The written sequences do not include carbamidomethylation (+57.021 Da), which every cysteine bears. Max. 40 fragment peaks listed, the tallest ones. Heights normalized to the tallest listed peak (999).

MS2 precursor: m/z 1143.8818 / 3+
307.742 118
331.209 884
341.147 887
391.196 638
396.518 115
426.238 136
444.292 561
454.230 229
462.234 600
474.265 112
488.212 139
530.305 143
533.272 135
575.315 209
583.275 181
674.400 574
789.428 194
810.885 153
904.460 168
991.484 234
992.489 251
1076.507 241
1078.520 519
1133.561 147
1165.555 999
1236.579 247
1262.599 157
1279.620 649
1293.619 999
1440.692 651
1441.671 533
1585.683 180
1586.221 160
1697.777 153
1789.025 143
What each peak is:
1165.56: y11
1293.62: y13
341.15: int. PQD
331.21: y3
1440.69: y14
1279.62: b11
391.20: b3
462.23: b4
674.40: y6
444.29: y4
1078.52: y10
992.49: y9+i
1236.58: y12
991.48: y9
454.23: int. PQDI
575.32: b5
789.43: y7
583.28: y11^2
904.46: y8
1262.60: b11-17
1697.78: y16
488.21: int. FPQD
What it could be:
1. LNYAIANKDEFPQDIEQFGASSSDDMVIGVR	confident, 99%
Modified residues: none; Error: +1.2 ppm; Matched intensity: 81%; Cleavages seen: 16 of 30; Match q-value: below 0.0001

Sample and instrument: Source species: Trichoplax sp. H2. Sample conditions: material: whole animals. Enzyme used for proteolysis: trypsin. Mass spectrometer: Q Exactive. Fragmentation method: HCD.